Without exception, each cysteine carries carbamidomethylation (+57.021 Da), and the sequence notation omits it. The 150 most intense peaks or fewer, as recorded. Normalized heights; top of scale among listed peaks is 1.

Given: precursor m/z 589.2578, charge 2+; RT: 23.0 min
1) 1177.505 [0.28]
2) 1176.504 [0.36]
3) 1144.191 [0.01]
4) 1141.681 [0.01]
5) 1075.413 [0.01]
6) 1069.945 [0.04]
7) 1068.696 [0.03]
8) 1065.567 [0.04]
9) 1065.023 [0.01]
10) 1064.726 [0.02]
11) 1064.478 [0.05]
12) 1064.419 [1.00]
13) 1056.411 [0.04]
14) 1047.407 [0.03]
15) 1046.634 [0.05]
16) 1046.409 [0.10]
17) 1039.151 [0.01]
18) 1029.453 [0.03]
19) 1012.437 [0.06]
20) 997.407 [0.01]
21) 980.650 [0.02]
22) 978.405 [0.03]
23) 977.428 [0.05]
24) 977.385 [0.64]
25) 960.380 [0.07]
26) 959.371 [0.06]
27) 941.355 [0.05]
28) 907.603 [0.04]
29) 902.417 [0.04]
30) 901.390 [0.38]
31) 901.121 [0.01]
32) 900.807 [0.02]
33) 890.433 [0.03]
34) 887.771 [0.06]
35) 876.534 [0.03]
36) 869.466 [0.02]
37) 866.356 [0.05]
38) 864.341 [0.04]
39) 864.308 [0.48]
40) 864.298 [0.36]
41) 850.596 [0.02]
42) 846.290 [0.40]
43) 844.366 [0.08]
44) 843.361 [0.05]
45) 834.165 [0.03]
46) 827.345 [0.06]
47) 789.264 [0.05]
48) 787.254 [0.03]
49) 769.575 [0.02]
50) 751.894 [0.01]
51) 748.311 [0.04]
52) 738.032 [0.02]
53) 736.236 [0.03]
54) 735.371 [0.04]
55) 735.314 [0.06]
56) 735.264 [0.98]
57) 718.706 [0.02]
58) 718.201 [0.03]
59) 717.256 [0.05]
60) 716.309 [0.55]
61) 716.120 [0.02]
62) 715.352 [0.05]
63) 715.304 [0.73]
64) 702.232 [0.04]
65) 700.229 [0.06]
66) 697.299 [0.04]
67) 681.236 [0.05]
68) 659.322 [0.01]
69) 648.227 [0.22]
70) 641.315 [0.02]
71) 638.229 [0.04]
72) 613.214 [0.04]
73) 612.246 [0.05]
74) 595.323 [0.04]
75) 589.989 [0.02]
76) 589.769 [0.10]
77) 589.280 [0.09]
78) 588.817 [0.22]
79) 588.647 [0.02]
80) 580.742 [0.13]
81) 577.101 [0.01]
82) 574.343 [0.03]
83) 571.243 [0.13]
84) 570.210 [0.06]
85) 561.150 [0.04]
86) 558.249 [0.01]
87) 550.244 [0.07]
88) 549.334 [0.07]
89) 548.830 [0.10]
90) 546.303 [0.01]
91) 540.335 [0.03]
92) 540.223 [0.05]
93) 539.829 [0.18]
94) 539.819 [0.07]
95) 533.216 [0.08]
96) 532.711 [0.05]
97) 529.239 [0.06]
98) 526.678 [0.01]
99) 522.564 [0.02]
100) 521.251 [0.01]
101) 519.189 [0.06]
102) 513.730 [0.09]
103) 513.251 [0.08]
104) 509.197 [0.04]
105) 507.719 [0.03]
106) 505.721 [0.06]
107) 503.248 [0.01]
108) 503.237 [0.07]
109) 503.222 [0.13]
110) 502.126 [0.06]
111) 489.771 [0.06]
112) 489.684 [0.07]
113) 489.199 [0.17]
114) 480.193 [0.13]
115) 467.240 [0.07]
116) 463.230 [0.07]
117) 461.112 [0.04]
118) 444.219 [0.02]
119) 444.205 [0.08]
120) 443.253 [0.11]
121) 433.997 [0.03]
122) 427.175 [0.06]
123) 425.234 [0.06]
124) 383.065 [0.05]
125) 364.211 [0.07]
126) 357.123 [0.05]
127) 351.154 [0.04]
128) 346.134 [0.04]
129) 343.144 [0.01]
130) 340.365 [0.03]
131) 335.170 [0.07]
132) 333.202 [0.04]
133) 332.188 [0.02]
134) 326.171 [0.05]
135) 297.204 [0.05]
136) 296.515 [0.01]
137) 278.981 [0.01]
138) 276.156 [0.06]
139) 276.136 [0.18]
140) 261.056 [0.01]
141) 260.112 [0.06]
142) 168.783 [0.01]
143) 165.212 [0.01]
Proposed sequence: ISLESEY[Phospho]EK (prob. 0.99)
Molecular formula: C48H77N10O22P | Intensity explained: 39% | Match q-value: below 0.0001 | Source protein: Cytochrome c oxidase assembly protein COX16 homolog, mitochondrial (COX16, Q9P0S2) | Measured neutral mass: 1176.501 Da
Peak labels: 276.16: y2+ | 425.23: b4-H2O+ | 443.25: b4+ | 480.19: y7-H2O++ | 489.20: y7++ | 502.13: int(EY[Phospho]E) | 519.19: y3+ | 532.71: y8++ | 580.74: precursor-NH3++ | 641.32: b6-H2O+ | 648.23: y4+ | 659.32: b6+ | 717.26: y5-H2O+ | 735.26: y5+ | 846.29: y6-H2O+ | 864.30: y6+ | 959.37: y7-H2O+ | 960.38: y7-NH3+ | 977.39: y7+ | 1046.41: y8-H2O+ | 1047.41: y8-H2O+ 13C | 1064.42: y8+ | 1177.51: precursor+

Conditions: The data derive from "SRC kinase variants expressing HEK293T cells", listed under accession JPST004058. Sample from Homo sapiens. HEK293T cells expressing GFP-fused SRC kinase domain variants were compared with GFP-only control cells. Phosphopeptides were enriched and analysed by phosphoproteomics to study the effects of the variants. Digestion: trypsin.